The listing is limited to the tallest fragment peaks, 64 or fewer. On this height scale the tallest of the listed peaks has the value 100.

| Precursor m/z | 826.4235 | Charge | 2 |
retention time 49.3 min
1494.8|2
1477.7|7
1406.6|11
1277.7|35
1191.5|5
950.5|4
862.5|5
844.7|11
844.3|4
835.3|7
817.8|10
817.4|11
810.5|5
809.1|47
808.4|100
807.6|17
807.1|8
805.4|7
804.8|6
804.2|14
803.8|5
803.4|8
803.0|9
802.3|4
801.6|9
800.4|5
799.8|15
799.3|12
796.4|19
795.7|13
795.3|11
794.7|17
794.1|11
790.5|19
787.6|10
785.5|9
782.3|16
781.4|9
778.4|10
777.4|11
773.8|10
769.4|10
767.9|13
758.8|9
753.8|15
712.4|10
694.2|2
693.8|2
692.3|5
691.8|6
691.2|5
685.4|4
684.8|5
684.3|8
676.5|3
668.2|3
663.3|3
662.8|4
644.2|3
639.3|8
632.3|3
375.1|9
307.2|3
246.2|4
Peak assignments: b8 (1277.7), b4-NH3 (804.2), precursor-H2O^2 (817.4), b9 (1406.6), y3 (375.1), b8^2 (639.3), b4-H2O (803.4), y6-H2O (684.3), b10 (1477.7), b3 (692.3), y10 (1191.5), y2 (246.2), b5 (950.5)
Best match: (+304.21)-RAC(+57.02)EELVDEAR, 0.99
Modified residues: a TMTpro tag on the N-terminus and carbamidomethylation on C3; Error: +0.3 ppm; Intensity explained: 19%; Backbone bonds with an ion: 6 of 10; Source protein: Pseudouridine synthase (KY5_1668c, A0A291Q5A6); Protein positions: 162-172; Protein's organism: Streptomyces formicae; Neutral mass: 1650.832 Da; Order taken from the database: A2-C3, L6-D8

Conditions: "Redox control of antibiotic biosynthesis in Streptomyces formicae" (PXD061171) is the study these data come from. The sample was taken from Streptomyces formicae. Conditions of this sample: material: whole-cell biomass; medium: SFM agar; time: 5 days growth. Digestion: trypsin. Acquisition details: instrument Orbitrap Eclipse, fragmentation CID. Low-resolution MS/MS; allow 0.5 m/z on fragment masses.